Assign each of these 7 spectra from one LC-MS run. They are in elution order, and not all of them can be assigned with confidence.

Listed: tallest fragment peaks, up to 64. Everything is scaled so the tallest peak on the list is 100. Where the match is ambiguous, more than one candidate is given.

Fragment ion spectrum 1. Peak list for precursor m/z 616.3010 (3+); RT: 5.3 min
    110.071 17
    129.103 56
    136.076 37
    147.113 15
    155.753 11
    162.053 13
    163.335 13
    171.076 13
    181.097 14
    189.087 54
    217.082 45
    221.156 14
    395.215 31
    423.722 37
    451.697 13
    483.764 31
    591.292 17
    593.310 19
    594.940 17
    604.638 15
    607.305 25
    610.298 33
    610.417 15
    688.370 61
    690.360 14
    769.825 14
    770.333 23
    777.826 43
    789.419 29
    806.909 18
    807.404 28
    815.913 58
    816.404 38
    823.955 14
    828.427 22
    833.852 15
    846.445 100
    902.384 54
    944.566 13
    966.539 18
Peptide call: SEAEKNEGGVGTGNQK[GG]K, probability 90%
Mods: a diglycine remnant of ubiquitin on K16
Error: -0.3 ppm
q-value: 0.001
Peaks accounted for: y7 (846.445), y5 (688.370), y15++ (815.913), y1-H2O (129.103), b9 (902.384), a2 (189.087), b2 (217.082), y7++ (423.722), parent-H2O+++ (610.298), y6++ (395.215), y6 (789.419), y15-NH3++ (807.404), b7-H2O (770.333), y7-H2O (828.427), y15-H2O++ (806.909), y1 (147.113), b9++ (451.697)

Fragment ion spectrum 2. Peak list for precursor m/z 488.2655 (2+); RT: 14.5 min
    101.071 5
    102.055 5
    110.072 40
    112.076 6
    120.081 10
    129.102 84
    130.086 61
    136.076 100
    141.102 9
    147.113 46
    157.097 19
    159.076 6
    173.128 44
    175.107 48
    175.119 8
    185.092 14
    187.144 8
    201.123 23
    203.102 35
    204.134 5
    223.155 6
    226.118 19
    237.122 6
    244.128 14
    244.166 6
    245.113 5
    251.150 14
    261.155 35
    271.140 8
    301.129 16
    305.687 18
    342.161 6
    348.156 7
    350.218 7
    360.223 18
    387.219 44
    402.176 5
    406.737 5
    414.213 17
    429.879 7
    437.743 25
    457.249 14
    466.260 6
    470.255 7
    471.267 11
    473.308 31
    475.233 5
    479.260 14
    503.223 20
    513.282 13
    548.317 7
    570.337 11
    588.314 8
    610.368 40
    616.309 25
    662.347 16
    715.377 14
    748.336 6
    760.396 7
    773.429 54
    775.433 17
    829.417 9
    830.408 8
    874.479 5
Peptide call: TTYHLVNK, probability 99%
Mods: none
Error: -2.1 ppm
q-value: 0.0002
Peaks accounted for: immonium Y (136.076), y1-H2O (129.102), y1-NH3 (130.086), y6 (773.429), a2 (175.107), y1 (147.113), y6++ (387.219), immonium H (110.072), y5 (610.368), y2 (261.155), b2 (203.102), y4 (473.308), b5 (616.309), y7++ (437.743), b4 (503.223), y5++ (305.687), y3 (360.223), int(YHL) (414.213), int(YH) (301.129), b6 (715.377), y2-NH3 (244.128), int(HL) (251.150), b2-H2O (185.092), parent-H2O++ (479.260), int(YHLV) (513.282), b7 (829.417), a5 (588.314), int(HLV) (350.218), b3-H2O (348.156), int(HL-CO) (223.155), y7 (874.479), a4 (475.233), int(TYH) (402.176)

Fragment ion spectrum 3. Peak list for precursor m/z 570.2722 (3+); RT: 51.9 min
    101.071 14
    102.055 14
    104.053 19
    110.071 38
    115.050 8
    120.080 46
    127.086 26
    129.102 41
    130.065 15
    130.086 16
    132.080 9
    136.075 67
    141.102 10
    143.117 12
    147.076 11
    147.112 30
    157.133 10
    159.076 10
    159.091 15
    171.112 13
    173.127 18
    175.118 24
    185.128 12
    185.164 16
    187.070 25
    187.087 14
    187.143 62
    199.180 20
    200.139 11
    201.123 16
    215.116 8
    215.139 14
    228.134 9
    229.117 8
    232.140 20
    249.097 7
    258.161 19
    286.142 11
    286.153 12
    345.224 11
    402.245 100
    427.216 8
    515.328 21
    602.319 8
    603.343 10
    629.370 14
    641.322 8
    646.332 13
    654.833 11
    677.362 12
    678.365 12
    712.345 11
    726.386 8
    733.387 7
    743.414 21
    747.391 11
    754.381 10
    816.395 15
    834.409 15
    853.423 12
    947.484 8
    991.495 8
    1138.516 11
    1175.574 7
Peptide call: VWDAVM[Oxidation]ENK[GG]DLMK, probability 80% / VWDAVMENK[GG]DLM[Oxidation]K, probability 10%
Peaks accounted for (first sequence): y1-H2O (129.102), y1 (147.112), immonium M (104.053), a2 (258.161), y1-NH3 (130.086), immonium W (159.091), immonium E (102.055), b2 (286.153), y8 (1138.516), y11++ (712.345), y7 (991.495)

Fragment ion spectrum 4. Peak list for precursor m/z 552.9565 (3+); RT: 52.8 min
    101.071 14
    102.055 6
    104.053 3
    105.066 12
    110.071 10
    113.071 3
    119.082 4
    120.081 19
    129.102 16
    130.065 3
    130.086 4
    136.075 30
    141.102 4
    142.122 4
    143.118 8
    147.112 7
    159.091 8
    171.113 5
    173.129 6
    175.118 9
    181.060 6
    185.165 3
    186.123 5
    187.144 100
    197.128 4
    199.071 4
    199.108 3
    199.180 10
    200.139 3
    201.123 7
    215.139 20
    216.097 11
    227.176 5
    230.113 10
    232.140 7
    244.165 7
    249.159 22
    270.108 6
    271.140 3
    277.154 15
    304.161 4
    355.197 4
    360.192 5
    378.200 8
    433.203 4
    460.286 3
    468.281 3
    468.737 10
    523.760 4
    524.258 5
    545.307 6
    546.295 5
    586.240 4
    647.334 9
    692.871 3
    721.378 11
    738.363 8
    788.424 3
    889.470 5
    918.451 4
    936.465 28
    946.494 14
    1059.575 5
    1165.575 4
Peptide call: SQGPDLLGK[GG]TIEER, probability 90%
Mods: a diglycine remnant of ubiquitin on K9
Error: -0.1 ppm
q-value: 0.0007
Peaks accounted for: immonium Q (101.071), y7 (946.494), b2 (216.097), y12++ (721.378), y1 (175.118), y5 (647.334), immonium E (102.055), y8 (1059.575), y6 (889.470), y2 (304.161), b2-NH3 (199.071), y3 (433.203), y11++ (692.871)

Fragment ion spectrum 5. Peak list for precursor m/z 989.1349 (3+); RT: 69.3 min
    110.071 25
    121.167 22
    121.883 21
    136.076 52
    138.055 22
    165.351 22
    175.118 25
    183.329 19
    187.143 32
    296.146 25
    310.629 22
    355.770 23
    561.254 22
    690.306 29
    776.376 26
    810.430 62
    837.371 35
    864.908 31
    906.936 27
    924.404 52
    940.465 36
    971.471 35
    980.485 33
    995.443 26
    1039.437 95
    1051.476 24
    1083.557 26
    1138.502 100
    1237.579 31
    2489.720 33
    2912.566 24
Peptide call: K[GG]PLEVEPSTTTTNTDVVDSFEEEQR, probability 90%
Mods: a diglycine remnant of ubiquitin on K1
Error: -0.3 ppm
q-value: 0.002
Peaks accounted for: y9 (1138.502), y8 (1039.437), b6 (810.430), y7 (924.404), y6 (837.371), y10 (1237.579), b15++ (864.908), y5 (690.306), y1 (175.118), y4 (561.254)

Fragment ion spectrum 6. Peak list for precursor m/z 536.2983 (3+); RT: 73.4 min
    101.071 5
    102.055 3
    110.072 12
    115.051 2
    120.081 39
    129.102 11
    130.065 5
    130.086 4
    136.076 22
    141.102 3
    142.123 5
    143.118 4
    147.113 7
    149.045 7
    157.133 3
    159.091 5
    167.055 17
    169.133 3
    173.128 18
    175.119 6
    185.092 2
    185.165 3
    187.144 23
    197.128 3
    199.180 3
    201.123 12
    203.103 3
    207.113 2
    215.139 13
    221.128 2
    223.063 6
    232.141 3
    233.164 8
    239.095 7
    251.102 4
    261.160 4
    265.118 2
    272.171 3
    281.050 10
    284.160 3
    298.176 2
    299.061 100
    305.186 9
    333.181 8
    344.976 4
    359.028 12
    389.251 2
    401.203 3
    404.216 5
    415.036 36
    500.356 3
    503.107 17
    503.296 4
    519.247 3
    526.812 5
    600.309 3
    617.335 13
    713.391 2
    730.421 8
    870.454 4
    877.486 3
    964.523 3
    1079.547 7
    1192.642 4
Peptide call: ITTVLDSFLNNK[GG]K, probability 99%
Mods: a diglycine remnant of ubiquitin on K12
Error: +0.3 ppm
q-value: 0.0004
Peaks accounted for: immonium F (120.081), a2 (187.144), b2 (215.139), y4 (617.335), y1-H2O (129.102), y5 (730.421), y8 (1079.547), y1 (147.113), y9 (1192.642), y1-NH3 (130.086), y3 (503.296), b2-H2O (197.128), y4-NH3 (600.309), y7 (964.523), y6 (877.486), b3-H2O (298.176), y2 (389.251), y5-NH3 (713.391)

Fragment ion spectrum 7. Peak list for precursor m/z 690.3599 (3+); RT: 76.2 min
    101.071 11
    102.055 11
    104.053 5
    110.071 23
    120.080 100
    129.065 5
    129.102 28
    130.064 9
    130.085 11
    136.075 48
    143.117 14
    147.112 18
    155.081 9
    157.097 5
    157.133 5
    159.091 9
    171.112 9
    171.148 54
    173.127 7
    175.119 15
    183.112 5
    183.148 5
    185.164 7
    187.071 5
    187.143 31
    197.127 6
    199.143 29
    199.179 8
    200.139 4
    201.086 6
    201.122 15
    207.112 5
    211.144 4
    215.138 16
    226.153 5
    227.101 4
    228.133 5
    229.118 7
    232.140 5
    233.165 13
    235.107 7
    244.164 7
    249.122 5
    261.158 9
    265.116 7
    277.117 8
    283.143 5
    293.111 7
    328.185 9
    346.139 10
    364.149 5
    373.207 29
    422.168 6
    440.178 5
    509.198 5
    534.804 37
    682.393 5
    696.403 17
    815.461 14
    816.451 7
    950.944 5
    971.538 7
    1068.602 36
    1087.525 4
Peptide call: VVEYFESFPGVSK[GG]IPEK, probability 90%
Mods: a diglycine remnant of ubiquitin on K13
Error: +3.0 ppm
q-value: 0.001
Peaks accounted for: immonium F (120.080), a2 (171.148), immonium Y (136.075), y9++ (534.804), y9 (1068.602), y3 (373.207), b2 (199.143), y1-H2O (129.102), y1 (147.112), int(PGVSK[GG]I) (696.403), int(VE-CO) (201.122), y6 (815.461), immonium E (102.055), y1-NH3 (130.085), int(FES-H2O) (346.139), b3 (328.185), int(PG) (155.081), int(FE) (277.117), int(VE) (229.118), int(EY-CO) (265.116), int(SF) (235.107), int(EY) (293.111), int(EYF-H2O) (422.168), int(FES) (364.149), int(GV) (157.097), int(IP-CO) (183.148), int(SF-CO) (207.112), int(EYF) (440.178), int(FE-CO) (249.122), int(IP) (211.144), int(PE) (227.101)

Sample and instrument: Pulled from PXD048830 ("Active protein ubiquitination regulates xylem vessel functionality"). Material from Arabidopsis thaliana was analysed. Conditions of this sample: material: seedling; treatment: dexamethasone (DEX); dose: 10 uM; time: 6 h; medium: Murashige and Skoog medium; extract: ubiquitin remnant (K-ε-GG) peptide immunoprecipitation. The enzyme used for digestion was trypsin. How were the spectra acquired? On Q Exactive Plus, using HCD.